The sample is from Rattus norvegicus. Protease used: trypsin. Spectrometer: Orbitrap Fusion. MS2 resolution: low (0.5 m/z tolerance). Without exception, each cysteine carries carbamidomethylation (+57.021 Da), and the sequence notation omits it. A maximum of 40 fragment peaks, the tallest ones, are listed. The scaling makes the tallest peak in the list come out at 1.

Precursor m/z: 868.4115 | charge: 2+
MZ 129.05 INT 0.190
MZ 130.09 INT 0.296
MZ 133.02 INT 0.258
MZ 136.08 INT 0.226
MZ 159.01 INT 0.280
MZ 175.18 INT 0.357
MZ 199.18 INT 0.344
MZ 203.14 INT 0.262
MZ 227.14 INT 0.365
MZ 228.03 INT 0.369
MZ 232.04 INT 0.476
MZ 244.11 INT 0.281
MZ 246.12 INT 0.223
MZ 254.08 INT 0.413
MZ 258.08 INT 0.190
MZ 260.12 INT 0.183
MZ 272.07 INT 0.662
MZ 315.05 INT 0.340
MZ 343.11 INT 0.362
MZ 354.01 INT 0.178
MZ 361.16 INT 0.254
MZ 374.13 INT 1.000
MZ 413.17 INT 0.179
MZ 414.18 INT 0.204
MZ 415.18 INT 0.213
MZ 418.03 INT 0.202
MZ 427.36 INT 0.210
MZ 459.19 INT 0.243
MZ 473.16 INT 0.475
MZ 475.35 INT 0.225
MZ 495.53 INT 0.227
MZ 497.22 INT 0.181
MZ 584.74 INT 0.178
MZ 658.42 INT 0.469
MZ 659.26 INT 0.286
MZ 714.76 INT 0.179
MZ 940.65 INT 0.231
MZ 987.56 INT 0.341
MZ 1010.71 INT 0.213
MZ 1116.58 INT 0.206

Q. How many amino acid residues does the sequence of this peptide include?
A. 17 residues long.

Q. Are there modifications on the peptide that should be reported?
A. Nope.

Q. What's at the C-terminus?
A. That is lysine (K).

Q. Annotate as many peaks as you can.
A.
y1-H2O 129.05
y1-NH3 130.09
a2 175.18
b2 203.14
y2 246.12
b3-H2O 272.07
b4-H2O 343.11
b4 361.16
y4 374.13
y5 473.16
y7 658.42
y10 987.56
y11 1116.58

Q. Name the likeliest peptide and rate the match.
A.
  DSSACVEDTLGQVGAVK | 0.99